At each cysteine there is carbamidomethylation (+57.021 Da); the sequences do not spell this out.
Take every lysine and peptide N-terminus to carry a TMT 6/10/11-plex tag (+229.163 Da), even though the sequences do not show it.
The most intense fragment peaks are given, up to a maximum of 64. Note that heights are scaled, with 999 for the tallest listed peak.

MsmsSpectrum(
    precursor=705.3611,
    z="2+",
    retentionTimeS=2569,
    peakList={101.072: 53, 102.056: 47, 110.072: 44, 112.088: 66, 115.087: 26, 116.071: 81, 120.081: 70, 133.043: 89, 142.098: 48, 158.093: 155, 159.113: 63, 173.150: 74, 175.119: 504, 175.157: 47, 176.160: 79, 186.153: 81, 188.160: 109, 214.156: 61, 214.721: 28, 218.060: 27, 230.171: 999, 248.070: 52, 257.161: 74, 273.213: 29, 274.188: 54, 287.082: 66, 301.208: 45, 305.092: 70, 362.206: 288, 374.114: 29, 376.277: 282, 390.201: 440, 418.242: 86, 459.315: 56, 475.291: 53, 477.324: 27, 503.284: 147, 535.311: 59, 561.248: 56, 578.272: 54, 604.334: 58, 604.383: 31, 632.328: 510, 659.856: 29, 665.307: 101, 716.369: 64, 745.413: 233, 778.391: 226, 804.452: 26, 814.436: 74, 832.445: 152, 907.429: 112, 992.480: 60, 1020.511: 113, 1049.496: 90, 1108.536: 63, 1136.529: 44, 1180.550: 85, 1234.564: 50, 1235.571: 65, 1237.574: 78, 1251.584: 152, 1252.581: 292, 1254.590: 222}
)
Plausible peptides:
1) CIELSCGSVR [high]
Mods: only the fixed ones; Molecular formula: C54[13C]4H101N16[15N]O19S2; Monoisotopic mass: 1408.7006 Da; Precursor mass error: +5.0 ppm; Explained intensity: 68%; Bonds covered: 9 of 9; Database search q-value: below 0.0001; Protein match: Sodium/potassium-transporting ATPase subunit alpha-2 (Atp1a2, Q6PIE5); Residues: 457-466; Measured neutral mass: 1408.708 Da
Interpreted peaks: y_1 = 175.12; y_2 = 274.19; y_4 = 418.24; y_5 = 578.27; y_6 = 665.31; y_7 = 778.39; y_8 = 907.43; y_9 = 1020.51; b_1 = 390.20; b_2 = 503.28; b_3 = 632.33; b_4 = 745.41; b_5 = 832.45; b_6 = 992.48; b_7 = 1049.50; b_8 = 1136.53; y_1-NH3 = 158.09; y_2-NH3 = 257.16; y_5-NH3 = 561.25; b_5-H2O = 814.44; a_1 = 362.21; a_2 = 475.29; a_3 = 604.33; a_5 = 804.45; a_8 = 1108.54; internal CG = 218.06; internal SC = 248.07; internal SCG-H2O = 287.08; internal SCG = 305.09; E immonium = 102.06; R-NH3 immonium = 112.09; C(cam) immonium = 133.04; cleaved tag = 230.17

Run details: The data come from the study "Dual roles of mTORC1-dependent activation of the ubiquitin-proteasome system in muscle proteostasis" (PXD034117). Organism of origin: Mus musculus. The sample: material: skeletal muscle. The proteins underwent trypsin digestion. MS instrument: Q Exactive HF.